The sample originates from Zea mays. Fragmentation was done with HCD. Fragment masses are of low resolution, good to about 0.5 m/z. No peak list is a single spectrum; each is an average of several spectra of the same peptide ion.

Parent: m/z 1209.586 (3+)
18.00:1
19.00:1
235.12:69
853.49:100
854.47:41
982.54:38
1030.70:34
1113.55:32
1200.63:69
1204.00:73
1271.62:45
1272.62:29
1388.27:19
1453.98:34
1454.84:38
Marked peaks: 235.12 a2+, 853.49 y8+, 854.47 y8+ isotope, 982.54 y9+, 1030.70 y18++, 1113.55 y10+, 1200.63 y11+, 1271.62 y12+, 1272.62 y12+ isotope, 1453.98 y26++
Possible peptides:
1. VYASANDAAENNFVTHWLNTHASMEPIVIAANR (90%)
Modifications: none; Formula: C159H240N46O50S; Matched intensity: 79%; Residues the ladder does not order: V1-D7, A8-T15, H16-H21, P26-R33